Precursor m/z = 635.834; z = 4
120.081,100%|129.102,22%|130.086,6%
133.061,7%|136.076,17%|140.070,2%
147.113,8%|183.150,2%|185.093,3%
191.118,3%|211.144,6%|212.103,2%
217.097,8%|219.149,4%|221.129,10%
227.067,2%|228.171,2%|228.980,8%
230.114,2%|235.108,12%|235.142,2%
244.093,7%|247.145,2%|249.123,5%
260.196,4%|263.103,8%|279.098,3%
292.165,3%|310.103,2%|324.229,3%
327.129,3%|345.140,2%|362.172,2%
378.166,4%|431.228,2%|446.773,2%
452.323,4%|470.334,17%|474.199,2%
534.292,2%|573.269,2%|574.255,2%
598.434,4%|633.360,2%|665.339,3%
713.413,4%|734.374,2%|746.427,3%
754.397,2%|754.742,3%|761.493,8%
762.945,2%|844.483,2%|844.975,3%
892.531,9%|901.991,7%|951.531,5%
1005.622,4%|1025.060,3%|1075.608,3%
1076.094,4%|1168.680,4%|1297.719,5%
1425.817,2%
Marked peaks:
y1 +K 147.113
y2 +I 260.196
y4 +PL 470.334
y5 +K 598.434
y6 +Y 761.493
y7 +M 892.531
y7++ 446.773
y8 +L 1005.622
y9 +Y 1168.680
y10 +E 1297.719
y11 +K 1425.817
y11++ 713.413
y12++ +V 762.945
y13++ +Y 844.483
y14++ +D 901.991
y15++ +V 951.531
y16++ +F 1025.060
b2 +FD 263.103
y1-H2O 129.102
y1-NH3 130.086
y4-H2O 452.323
b4-H2O 474.199
a2 235.108
internal PL-CO 183.150
internal PL 211.144
internal QT-H2O 212.103
internal FV-CO 219.149
internal TF-CO 221.129
internal VK 228.171
internal QT 230.114
internal DQ 244.093
internal FV 247.145
internal TF 249.123
internal DY 279.098
internal YK 292.165
internal PLI 324.229
internal DQT-H2O 327.129
internal DQT 345.140
internal FVD 362.172
internal VDY 378.166
internal KEYL 534.292
imm F 120.081
imm Y 136.076
Top hit: FDQTFVDYVKEYLMYKPLIK, 0.99
PTMs: none | Formula: C123H182N24O32S | Calculated mass: 2539.3073 Da | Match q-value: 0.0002

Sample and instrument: Conditions of this sample: organism: Metallosphaera javensis and Candidatus Micrarchaeota ARM-1; material: whole cells; treatment: co-culture with symbiont ARM-1. Digestion of the proteins employed trypsin. Instrument used: Orbitrap Exploris 480. Fragmentation used: HCD.